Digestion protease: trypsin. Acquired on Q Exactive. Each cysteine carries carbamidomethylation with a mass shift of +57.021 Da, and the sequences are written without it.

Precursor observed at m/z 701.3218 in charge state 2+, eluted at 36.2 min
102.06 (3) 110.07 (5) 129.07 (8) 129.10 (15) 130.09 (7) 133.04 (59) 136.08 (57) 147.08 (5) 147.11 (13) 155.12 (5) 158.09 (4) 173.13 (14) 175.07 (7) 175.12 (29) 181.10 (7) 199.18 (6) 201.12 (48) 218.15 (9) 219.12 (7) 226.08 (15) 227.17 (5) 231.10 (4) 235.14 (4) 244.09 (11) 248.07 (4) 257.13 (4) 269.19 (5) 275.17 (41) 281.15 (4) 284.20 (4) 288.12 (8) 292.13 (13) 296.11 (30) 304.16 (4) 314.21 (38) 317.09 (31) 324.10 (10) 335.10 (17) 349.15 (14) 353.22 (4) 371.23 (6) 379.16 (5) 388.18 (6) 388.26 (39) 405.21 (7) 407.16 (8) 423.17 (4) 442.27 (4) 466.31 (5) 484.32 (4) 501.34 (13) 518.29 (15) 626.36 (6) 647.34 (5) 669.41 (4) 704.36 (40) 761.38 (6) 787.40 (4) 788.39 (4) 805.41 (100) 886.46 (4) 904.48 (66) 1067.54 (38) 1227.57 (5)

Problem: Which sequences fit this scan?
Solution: SSCYVTGEITER
Confidence: 99%

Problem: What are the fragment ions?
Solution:
  175.12 y1
  304.16 y2
  405.21 y3
  518.29 y4
  647.34 y5
  704.36 y6
  805.41 y7
  904.48 y8
  1067.54 y9
  1227.57 y10
  175.07 b2
  335.10 b3
  158.09 y1-NH3
  388.18 y3-NH3
  787.40 y7-H2O
  788.39 y7-NH3
  886.46 y8-H2O
  317.09 b3-H2O
  147.08 a2
  173.13 internal-VT-CO
  201.12 internal-VT
  231.10 internal-TE
  248.07 internal-SC
  288.12 internal-TGE
  296.11 internal-CY-CO
  324.10 internal-CY
  423.17 internal-CYV
  102.06 Imm-E
  133.04 Imm-C(cam)
  136.08 Imm-Y

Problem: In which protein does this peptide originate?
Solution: Glutamate racemase (murI, A0AA87NQK6, Treponema medium), residues 231 to 242.

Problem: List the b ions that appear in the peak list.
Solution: b2 and b3.